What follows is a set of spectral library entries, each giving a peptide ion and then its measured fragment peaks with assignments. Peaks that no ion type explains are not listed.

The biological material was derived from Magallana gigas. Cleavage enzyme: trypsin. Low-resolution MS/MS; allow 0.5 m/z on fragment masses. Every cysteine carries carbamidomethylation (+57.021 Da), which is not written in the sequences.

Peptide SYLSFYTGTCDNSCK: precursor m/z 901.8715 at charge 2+
580.31/15 "b5-H2O"
623.36/10 "y5"
720.53/10 "y12²⁺"
761.47/15 "b6"
777.04/38 "y13²⁺"
783.40/33 "y6"
784.24/9 "y6 13C"
844.46/26 "b7-H2O"
845.51/15 "b7-H2O 13C"
862.47/13 "b7"
884.15/100 "y7"
885.31/25 "y7 13C"
893.07/30 "p-H2O²⁺"
923.35/12 "y8-H2O"
941.37/81 "y8"
942.44/23 "y8 13C"
1002.51/11 "b9-H2O"
1024.38/12 "y9-H2O"
1042.40/89 "y9"
1043.46/32 "y9 13C"
1187.52/15 "y10-H2O"
1205.47/70 "y10"
1206.49/25 "y10 13C"
1352.58/23 "y11"
1353.60/10 "y11 13C"
1439.61/27 "y12"
1440.56/11 "y12 13C"
Confidence: 99%

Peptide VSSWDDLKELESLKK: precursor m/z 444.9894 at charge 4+
187.13/4 "b2"
363.53/14 "y9³⁺"
401.84/3 "y10³⁺"
502.12/7 "y12³⁺"
531.19/100 "y13³⁺ or b9²⁺"
553.97/12 "y14-H2O³⁺"
560.23/71 "y14³⁺"
659.51/6 "y11²⁺"
752.66/5 "y12²⁺"
Confidence: 99%

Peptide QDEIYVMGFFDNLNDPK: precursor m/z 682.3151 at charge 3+
244.19/50 "y2"
473.31/52 "y4"
481.88/45 "y8²⁺"
542.30/64 "b9²⁺"
555.47/32 "y9²⁺"
583.76/30 "y10²⁺"
586.39/27 "y5"
632.26/20 "b5-NH3"
649.46/92 "y11²⁺"
664.34/23 "b11-H2O²⁺"
673.54/65 "b11²⁺"
700.47/42 "y6"
730.48/21 "b12²⁺"
748.33/98 "b6"
749.39/47 "b6 13C"
780.63/23 "y13²⁺"
798.39/32 "y7-NH3"
815.45/100 "y7"
816.39/44 "y7 13C"
879.43/69 "b7"
880.53/38 "b7 13C"
901.58/33 "y15²⁺ or b15²⁺"
936.45/84 "b8"
937.52/30 "b8 13C"
945.50/36 "y8-NH3"
962.50/66 "y8"
1083.43/76 "b9"
1084.45/35 "b9 13C"
Confidence: 99%

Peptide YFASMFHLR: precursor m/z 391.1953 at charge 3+
283.21/21 "a2"
311.22/13 "b2"
352.44/2 "y5²⁺"
407.42/6 "y3-H2O"
422.38/6 "y7-H2O²⁺"
425.37/2 "y3"
431.41/100 "y7²⁺"
504.93/24 "y8²⁺"
Confidence: 99%

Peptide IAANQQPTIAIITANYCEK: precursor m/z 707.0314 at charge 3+
436.28/17 "y3"
504.85/41 "b10²⁺"
561.42/92 "b11²⁺"
599.27/24 "y4"
617.98/84 "b12²⁺"
626.29/20 "b6"
659.51/42 "b13-H2O²⁺"
668.50/81 "b13²⁺"
713.29/26 "y5"
784.29/67 "y6"
785.42/23 "y6 13C"
842.66/54 "b16²⁺"
885.27/100 "y7"
886.34/15 "y7 13C"
937.47/17 "b9"
968.00/41 "y17²⁺"
987.19/18 "b18²⁺"
998.36/37 "y8"
1008.49/32 "b10"
1009.49/12 "b10 13C"
1121.48/37 "b11"
Confidence: 99%

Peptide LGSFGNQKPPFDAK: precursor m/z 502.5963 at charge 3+
171.11/6 "b2"
218.19/15 "y2"
446.13/12 "y12³⁺"
522.92/9 "y9²⁺"
551.13/21 "y10²⁺"
577.21/6 "y5"
625.02/23 "y11²⁺"
636.08/41 "b12-H2O²⁺"
645.11/40 "b12²⁺"
668.57/100 "y12²⁺"
674.50/20 "y6"
697.17/88 "y13²⁺"
704.47/6 "b7"
Confidence: 99%